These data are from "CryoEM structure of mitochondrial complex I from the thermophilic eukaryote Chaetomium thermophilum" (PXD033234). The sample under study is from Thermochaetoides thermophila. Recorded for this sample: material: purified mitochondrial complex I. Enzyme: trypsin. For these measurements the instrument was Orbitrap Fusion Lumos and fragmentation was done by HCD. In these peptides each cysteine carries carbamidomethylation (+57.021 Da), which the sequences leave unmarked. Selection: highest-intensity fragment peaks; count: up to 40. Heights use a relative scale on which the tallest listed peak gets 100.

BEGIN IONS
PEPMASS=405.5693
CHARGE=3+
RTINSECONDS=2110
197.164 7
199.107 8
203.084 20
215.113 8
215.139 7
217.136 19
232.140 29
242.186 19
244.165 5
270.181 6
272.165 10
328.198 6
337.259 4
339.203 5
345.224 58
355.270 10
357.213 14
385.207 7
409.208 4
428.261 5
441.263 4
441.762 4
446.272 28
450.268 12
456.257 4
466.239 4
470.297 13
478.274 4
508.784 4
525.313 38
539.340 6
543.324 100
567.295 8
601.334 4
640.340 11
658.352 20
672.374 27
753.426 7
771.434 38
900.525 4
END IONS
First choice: AMIKIDPTLGR (prob. 99%)
PTMs: none | Molecular formula: C53H95N15O15S | Theoretical neutral mass: 1213.6853 Da | Precursor mass error: +0.7 ppm | Matched intensity: 84% | Cleavages seen: 8 of 10 | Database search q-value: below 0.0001 | Protein: Putative exocyst complex component sec3 protein (CTHT_0043330, G0S8T7) | Position in protein: 774-784 | Taxon: Chaetomium thermophilum
Ions assigned:
| m/z | ion |
|---|---|
| 232.140 | y2 |
| 345.224 | y3 |
| 446.272 | y4 |
| 543.324 | y5 |
| 272.165 | y5(2+) |
| 658.352 | y6 |
| 771.434 | y7 |
| 450.268 | y8(2+) |
| 203.084 | b2 |
| 672.374 | b6 |
| 215.113 | y2-NH3 |
| 328.198 | y3-NH3 |
| 428.261 | y4-H2O |
| 525.313 | y5-H2O |
| 640.340 | y6-H2O |
| 753.426 | y7-H2O |
| 441.263 | y8-H2O(2+) |
| 539.340 | b5-H2O |
| 199.107 | int PT |
| 215.139 | int TL |
| 242.186 | int IK |
| 355.270 | int IKI |
| 357.213 | int KID |
| 470.297 | int IKID |